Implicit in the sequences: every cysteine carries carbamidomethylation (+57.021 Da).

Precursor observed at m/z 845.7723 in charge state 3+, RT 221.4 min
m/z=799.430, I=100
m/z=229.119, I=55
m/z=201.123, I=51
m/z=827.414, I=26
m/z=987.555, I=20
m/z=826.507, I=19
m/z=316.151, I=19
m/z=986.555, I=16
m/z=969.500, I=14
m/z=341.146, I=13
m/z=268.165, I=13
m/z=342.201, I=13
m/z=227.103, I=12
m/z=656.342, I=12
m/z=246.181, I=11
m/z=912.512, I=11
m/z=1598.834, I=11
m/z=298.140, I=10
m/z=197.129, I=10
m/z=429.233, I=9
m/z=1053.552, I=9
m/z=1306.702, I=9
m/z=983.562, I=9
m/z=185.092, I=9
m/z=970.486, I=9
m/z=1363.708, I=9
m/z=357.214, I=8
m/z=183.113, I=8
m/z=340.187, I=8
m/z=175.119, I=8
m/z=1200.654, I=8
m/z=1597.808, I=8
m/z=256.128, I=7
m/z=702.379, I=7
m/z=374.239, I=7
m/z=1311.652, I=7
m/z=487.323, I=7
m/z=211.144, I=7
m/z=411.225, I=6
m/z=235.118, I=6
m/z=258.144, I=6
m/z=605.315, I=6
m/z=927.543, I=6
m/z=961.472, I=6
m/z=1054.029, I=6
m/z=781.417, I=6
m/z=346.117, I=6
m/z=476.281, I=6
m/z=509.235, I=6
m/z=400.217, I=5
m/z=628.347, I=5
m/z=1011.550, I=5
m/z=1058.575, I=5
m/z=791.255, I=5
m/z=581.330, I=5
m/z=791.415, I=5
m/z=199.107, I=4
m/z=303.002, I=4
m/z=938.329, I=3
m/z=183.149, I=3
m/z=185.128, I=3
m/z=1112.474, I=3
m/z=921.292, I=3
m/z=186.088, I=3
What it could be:
- IDISPAPENPHYCLTPELLQVK isolated at M+1 | 90%
Calculated mass: 2533.2887 Da
Matched intensity: 60%
Assigned peaks: 246.181 -> y2 | 374.239 -> y3 | 487.323 -> y4 | 826.507 -> y7 | 927.543 -> y8 | 1200.654 -> y10 | 1363.708 -> y11 | 799.430 -> y13²⁺ | 969.500 -> y16²⁺ | 1053.552 -> y18²⁺ | 229.119 -> b2 | 342.201 -> b3 | 429.233 -> b4 | 357.214 -> y3-NH3 | 411.225 -> b4-H2O | 201.123 -> a2 | 185.092 -> internal SP | 199.107 -> internal TP | 227.103 -> internal PE | 235.118 -> internal PH | 256.128 -> internal SPA | 298.140 -> internal APE | 316.151 -> internal DIS | 340.187 -> internal PEL | 341.146 -> internal PEN | 509.235 -> internal PAPEN | 581.330 -> internal PELLQ

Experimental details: The analysed material came from Homo sapiens. The sample: material: cell line; strain: CAOV3. Proteins were proteolysed with trypsin. The experiment used HCD for fragmentation.